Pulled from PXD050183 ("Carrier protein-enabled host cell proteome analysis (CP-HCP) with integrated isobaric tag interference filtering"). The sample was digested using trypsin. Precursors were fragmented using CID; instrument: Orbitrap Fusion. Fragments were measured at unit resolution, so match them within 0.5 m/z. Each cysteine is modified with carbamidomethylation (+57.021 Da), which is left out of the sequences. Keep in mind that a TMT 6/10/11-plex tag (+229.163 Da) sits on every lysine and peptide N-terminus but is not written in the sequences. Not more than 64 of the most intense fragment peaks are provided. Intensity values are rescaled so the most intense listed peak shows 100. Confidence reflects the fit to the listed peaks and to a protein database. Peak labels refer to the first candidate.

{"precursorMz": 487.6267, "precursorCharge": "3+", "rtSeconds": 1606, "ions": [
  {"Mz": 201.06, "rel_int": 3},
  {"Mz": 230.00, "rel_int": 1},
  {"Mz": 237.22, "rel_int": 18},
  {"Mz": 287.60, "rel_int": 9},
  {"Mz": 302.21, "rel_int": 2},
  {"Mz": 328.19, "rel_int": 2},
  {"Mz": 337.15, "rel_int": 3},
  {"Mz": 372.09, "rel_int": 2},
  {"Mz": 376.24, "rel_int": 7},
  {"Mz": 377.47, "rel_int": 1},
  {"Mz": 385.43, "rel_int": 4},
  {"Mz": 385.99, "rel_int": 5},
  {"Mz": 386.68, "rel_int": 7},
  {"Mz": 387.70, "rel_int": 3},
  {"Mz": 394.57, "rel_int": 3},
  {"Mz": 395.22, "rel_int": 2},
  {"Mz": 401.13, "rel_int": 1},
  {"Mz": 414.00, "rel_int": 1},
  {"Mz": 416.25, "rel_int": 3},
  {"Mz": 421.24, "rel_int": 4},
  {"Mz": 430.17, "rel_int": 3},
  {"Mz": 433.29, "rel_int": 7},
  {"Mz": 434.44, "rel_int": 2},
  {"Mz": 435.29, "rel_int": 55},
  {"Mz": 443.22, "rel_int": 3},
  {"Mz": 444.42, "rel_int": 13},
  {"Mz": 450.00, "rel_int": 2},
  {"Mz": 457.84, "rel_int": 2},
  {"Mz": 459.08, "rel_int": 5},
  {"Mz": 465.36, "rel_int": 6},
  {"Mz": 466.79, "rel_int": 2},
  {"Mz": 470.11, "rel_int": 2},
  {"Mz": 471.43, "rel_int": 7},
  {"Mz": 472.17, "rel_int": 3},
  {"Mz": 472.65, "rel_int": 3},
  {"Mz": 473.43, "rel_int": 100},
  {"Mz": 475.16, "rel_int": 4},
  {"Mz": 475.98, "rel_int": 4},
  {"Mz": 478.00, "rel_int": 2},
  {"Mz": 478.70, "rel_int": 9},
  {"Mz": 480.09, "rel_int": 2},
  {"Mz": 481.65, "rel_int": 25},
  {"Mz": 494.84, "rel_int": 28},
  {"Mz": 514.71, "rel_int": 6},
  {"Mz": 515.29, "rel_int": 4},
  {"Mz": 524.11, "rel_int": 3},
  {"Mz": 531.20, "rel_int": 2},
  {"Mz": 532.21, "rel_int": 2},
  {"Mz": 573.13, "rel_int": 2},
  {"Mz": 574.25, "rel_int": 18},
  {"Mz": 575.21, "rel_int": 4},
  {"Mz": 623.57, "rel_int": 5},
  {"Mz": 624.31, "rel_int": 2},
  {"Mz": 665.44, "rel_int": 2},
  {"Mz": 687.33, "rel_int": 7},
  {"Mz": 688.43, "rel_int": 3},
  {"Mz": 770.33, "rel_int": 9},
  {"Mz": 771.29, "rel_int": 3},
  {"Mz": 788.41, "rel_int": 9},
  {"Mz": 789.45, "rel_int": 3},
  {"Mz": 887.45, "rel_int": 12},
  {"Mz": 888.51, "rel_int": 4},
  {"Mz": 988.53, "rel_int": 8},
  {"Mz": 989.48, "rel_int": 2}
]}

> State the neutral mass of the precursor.
The neutral mass is 1459.858 Da, from (m/z − 1.00728) × 3.

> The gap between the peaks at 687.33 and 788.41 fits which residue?
A gap of 101.08 fits threonine (T), residue mass 101.05.

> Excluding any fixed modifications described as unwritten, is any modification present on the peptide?
The answer is no.

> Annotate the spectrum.
y1+ +K (376.24) | y2+ +P (473.43) | y4++ +SL (337.15) | y6+ +LT (887.45) | y6++ (444.42) | b3+ +NET (574.25) | b3++ (287.60) | b4+ +L (687.33) | b5+ +T (788.41) | y6-H2O++ (435.29) | b5-H2O+ (770.33) | y2++ or b2++ (237.22) | y7++ or b7++ (494.84) | p-H2O+++ (481.65) | b3+ M+1 (575.21) | b4+ M+1 (688.43) | b5-H2O+ M+1 (771.29) | b5+ M+1 (789.45) | y6+ M+1 (888.51)

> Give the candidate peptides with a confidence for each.
NETLTSLPK (very likely, 90%)

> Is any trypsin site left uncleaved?
It has none.

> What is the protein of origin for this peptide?
Uncharacterized protein YfaA (yfaA, P17994), residues 504 to 512.

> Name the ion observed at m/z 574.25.
Peak m/z 574.25 -> b3+: the first 3 residues (NET), charge 1+.